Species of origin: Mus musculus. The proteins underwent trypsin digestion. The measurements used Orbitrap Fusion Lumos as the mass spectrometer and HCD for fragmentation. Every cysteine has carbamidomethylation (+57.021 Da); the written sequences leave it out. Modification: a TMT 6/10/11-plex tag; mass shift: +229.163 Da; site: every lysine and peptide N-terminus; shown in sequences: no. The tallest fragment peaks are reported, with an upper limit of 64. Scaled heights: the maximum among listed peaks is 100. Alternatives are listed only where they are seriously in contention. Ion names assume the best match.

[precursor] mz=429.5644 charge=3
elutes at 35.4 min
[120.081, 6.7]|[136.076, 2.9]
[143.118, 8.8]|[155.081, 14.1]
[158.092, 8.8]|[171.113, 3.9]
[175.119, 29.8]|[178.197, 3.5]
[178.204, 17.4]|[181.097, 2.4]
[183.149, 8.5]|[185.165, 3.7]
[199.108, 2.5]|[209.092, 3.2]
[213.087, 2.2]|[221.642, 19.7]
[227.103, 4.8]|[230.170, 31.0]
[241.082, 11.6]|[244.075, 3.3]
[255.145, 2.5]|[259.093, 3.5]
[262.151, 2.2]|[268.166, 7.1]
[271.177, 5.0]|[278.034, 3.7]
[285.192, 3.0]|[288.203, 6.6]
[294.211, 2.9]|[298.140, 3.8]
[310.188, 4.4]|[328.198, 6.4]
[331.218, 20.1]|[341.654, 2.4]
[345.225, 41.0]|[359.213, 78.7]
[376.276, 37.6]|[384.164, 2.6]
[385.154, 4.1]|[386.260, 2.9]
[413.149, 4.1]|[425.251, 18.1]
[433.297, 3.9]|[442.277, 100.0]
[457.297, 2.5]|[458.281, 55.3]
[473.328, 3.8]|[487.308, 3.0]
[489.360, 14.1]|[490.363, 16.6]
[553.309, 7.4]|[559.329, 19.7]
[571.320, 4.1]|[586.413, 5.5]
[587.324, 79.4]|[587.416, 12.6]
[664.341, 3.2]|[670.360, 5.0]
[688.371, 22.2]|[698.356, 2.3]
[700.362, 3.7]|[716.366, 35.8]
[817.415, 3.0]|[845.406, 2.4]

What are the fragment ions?
143.118	int GL-CO
155.081	int PG
158.092	y1-NH3+
171.113	int GL
175.119	y1+
199.108	int EP-CO
209.092	int EP-H2O
221.642	y4++
227.103	int EP
230.170	whole tag
241.082	int EE-H2O
259.093	int EE
268.166	int PGL
271.177	y2-NH3+
288.203	y2+
328.198	y3-NH3+
331.218	a1+
345.225	y3+
359.213	b1+
425.251	y4-NH3+
442.277	y4+
458.281	b2+
553.309	y5-H2O+
559.329	a3+
571.320	y5+
587.324	b3+
688.371	a4+
698.356	b4-H2O+
700.362	y6+
716.366	b4+
817.415	a5+
845.406	b5+

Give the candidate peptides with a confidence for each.
1. EVEEEPGLR, 0.99

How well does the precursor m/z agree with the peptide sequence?
Theoretical m/z = 429.5645, thus error = -0.2 ppm.